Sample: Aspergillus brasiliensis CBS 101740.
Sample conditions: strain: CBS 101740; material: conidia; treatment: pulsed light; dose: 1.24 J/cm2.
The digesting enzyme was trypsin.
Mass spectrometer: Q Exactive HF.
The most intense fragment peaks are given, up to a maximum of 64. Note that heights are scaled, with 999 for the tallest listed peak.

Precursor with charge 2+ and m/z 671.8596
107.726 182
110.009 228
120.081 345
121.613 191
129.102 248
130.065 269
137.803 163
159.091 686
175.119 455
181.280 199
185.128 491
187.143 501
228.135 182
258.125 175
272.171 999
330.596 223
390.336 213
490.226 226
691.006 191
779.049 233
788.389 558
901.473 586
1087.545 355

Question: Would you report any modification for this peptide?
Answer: No modification to report.

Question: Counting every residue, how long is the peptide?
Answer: Its length is 12 residues.

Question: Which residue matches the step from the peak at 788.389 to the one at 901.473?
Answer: Gap 113.084: leucine or isoleucine (L/I), residue mass 113.084.

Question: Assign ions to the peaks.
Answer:
m/z 175.12: y(1)+
m/z 490.23: y(4)+
m/z 788.39: y(7)+
m/z 901.47: y(8)+
m/z 1087.55: y(9)+
m/z 185.13: b(2)+
m/z 228.14: internal-IN
m/z 258.13: internal-AW
m/z 159.09: immonium W

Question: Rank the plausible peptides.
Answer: {"LAAWINALAEDR": "secure, 99%"}